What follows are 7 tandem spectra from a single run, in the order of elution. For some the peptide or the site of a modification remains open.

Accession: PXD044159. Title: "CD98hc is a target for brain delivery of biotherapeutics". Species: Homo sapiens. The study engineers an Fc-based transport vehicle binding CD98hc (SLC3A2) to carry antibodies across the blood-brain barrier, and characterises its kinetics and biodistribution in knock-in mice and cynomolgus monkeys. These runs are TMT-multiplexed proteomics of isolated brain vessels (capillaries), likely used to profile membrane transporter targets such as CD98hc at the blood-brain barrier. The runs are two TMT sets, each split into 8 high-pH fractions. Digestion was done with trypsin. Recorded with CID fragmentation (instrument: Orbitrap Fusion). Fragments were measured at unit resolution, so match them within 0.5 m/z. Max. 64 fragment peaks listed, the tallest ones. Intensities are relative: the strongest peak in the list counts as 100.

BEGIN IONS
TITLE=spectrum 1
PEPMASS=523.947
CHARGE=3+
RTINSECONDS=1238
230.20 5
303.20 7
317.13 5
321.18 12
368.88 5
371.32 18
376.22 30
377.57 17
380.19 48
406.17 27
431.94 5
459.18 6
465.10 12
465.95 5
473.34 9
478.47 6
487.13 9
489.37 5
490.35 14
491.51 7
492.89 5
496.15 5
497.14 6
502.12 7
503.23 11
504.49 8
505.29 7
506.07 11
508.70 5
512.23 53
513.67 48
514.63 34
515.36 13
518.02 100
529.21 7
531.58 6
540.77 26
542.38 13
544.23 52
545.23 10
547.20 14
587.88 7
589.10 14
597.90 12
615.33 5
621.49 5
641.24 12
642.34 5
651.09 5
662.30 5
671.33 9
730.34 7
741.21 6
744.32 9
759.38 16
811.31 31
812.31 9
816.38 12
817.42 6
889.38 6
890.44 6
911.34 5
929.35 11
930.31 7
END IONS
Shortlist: {"[TMT6plex]-GP[Oxidation]SGPP[Oxidation]GPDGNK[TMT6plex]": "moderate"}
What each peak is:
376.22	y1
377.57	b6^2
380.19	y5^2
406.17	b7^2
459.18	a3
465.10	y7^2
487.13	b3
490.35	y2
503.23	b9-18^2
512.23	b9^2
513.67	y8^2
518.02	precursor-18^3
540.77	b10^2
542.38	y9^2
544.23	b4
545.23	b4 13C
547.20	y3
597.90	b11^2
641.24	b5
662.30	y4
759.38	y5
811.31	b7
812.31	b7 13C
816.38	y6
817.42	y6 13C
929.35	y7
930.31	y7 13C

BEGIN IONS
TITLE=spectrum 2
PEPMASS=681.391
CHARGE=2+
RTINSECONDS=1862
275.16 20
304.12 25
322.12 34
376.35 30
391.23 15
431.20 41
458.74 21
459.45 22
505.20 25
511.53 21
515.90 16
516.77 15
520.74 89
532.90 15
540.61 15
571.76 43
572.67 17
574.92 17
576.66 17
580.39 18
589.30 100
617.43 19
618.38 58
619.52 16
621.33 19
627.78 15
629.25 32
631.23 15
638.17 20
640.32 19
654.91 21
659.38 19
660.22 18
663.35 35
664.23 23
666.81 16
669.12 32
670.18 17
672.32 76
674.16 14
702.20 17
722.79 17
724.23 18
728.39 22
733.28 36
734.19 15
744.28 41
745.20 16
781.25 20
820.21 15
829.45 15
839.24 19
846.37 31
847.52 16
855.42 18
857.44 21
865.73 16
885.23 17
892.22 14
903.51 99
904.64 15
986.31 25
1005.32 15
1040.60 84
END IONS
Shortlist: {"ALHHGIDLEK[TMT6plex]": "very strong"}
Elemental formula: C58[13C]4H101N16[15N]O17 | Calculated mass: 1360.7666 Da | Protein's organism: Homo sapiens
What each peak is:
304.12	b3-18
322.12	b3
376.35	y1
431.20	a4
505.20	y2
520.74	y7^2
589.30	y8^2
618.38	y3
619.52	y3 13C
629.25	b6
672.32	precursor-18^2
733.28	y4
734.19	y4 13C
744.28	b7
745.20	b7 13C
829.45	y5-17 or a8
846.37	y5
847.52	y5 13C
857.44	b8
903.51	y6
904.64	y6 13C
986.31	b9
1040.60	y7

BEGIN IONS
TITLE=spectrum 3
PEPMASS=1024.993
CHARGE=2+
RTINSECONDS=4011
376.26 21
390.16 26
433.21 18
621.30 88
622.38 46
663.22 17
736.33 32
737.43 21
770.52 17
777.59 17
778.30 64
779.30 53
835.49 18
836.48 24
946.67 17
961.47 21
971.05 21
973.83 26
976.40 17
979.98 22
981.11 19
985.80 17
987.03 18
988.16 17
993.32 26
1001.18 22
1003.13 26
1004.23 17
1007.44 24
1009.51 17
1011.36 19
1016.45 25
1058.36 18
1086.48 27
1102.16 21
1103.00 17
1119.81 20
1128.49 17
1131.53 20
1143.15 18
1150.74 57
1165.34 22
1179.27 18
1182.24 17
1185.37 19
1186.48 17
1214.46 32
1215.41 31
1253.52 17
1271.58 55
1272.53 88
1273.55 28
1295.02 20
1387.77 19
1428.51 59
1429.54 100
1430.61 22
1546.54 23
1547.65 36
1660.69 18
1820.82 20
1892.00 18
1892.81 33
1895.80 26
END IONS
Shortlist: {"[TMT6plex]-C[Carbamidomethyl]IC[Carbamidomethyl]N[Deamidated]SGYEVDSTGK[TMT6plex]": "strong"}
Elemental formula: C79[13C]8H139N19[15N]2O31S2 | Calculated mass: 2047.9596 Da | Protein's organism: Homo sapiens
What each peak is:
376.26	y1
390.16	b1
433.21	y2
621.30	y4
622.38	y4 13C
663.22	b3
736.33	y5
778.30	b4
835.49	y6
1214.46	b8
1215.41	b8 13C
1253.52	y10-18
1271.58	y10
1428.51	b10
1546.54	y12

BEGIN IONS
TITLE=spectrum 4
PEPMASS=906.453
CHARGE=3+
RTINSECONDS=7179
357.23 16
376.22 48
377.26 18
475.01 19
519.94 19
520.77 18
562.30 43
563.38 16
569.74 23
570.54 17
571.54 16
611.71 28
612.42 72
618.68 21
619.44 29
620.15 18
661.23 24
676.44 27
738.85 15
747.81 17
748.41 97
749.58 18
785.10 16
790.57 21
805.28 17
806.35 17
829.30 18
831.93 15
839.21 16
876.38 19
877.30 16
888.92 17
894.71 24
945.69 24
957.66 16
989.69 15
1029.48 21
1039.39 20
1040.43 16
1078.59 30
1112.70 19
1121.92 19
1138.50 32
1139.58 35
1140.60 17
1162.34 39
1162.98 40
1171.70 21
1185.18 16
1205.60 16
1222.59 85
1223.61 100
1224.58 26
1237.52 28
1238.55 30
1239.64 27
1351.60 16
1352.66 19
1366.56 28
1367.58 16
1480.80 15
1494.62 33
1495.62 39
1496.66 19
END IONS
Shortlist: {"[TMT6plex]-DGSC[Carbamidomethyl]GVAYVVQ[Deamidated]EPGDYEVSVK[TMT6plex]": "strong"}
Elemental formula: C113[13C]8H187N25[15N]2O41S | Calculated mass: 2716.3308 Da | Protein's organism: Homo sapiens
What each peak is:
376.22	y1
562.30	y3
563.38	y3 13C
611.71	y9^2
619.44	b10^2
661.23	y4
676.44	y10^2
748.41	b12^2
790.57	y12^2
805.28	b6
876.38	b7
1039.39	b8
1040.43	b8 13C
1078.59	b18^2
1121.92	b19^2
1138.50	b9
1162.34	b20-18^2
1171.70	b20^2
1205.60	y9-17
1222.59	y9
1237.52	b10
1351.60	y10
1366.56	b11
1367.58	b11 13C
1480.80	y11
1495.62	b12
1496.66	b12 13C

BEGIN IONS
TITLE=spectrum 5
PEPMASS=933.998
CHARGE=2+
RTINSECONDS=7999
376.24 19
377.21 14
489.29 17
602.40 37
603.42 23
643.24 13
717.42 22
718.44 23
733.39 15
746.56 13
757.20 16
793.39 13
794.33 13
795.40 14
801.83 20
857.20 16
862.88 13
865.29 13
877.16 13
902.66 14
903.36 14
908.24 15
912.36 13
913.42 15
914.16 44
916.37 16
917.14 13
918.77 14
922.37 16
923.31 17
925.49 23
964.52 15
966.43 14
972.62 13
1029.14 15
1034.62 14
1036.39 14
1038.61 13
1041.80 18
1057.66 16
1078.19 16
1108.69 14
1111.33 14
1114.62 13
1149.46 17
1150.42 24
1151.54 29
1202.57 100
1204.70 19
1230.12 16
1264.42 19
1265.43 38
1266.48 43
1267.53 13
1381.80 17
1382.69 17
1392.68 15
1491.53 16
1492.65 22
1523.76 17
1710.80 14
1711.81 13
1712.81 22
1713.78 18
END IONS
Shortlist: {"[TMT6plex]-DMTSEQLDDILK[TMT6plex] as its M+1 isotope": "very weak", "[TMT6plex]-DMTSEQ[Deamidated]LDDILK[TMT6plex]": "very weak"}
Deamidation and a 13C precursor both add about 1 Da.
What each peak is, taking the likeliest candidate:
376.24	y1
489.29	y2
602.40	y3
717.42	y4
793.39	b5
903.36	b6-18
1149.46	b8
1202.57	y8
1264.42	b9

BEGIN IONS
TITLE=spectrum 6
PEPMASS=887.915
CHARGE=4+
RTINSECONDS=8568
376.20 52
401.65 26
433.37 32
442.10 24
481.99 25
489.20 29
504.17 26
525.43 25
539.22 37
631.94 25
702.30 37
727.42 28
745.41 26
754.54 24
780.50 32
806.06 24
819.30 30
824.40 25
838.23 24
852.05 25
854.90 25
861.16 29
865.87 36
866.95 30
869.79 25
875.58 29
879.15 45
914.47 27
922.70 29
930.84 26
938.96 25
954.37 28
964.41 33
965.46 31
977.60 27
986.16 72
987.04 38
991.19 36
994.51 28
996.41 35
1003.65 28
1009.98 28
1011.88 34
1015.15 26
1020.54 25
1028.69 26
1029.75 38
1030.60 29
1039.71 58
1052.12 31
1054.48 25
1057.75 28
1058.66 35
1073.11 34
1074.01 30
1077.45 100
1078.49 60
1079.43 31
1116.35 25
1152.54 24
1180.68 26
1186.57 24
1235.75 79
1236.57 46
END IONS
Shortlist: {"[TMT6plex]-NC[Carbamidomethyl]EAPYIPEVSSPTDTSNFDVDDDC[Carbamidomethyl]LK[TMT6plex] as its M+2 isotope": "strong"}
Elemental formula: C145[13C]8H234N34[15N]2O56S2 | Calculated mass: 3545.6220 Da | Protein's organism: Homo sapiens
What each peak is:
376.20	y1
489.20	y2
504.17	b2
879.15	y5 or b14-18^2
964.41	b6
986.16	y15^2
994.51	y6
996.41	b16^2
1029.75	y16^2
1039.71	b17^2
1073.11	y17^2
1077.45	b7
1078.49	b7 13C
1235.75	y20^2

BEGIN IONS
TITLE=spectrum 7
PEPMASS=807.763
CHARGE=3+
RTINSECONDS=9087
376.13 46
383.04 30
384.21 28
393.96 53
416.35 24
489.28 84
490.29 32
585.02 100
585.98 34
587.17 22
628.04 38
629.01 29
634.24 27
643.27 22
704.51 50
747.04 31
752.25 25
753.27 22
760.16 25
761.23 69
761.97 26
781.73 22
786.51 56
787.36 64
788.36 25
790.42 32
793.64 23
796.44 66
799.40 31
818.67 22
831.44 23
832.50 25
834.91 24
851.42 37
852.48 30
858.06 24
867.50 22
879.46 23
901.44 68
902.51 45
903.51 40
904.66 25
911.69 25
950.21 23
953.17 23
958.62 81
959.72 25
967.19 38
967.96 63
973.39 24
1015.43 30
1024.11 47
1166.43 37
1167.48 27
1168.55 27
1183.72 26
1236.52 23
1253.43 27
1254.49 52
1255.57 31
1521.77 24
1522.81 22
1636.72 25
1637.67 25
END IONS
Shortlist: {"DTQDIVHDLESPGIDPSIIK[TMT6plex]": "moderate"}
What each peak is:
376.13	y1
393.96	y5^2
489.28	y2
490.29	y2 13C
585.02	y9^2
628.04	y10^2
704.51	b13^2
752.25	b14-17^2 or b14-18^2
761.23	b14^2
786.51	y5
818.67	b15^2
901.44	y6
902.51	y6 13C
967.19	b18^2
1166.43	b10
1167.48	b10 13C
1253.43	b11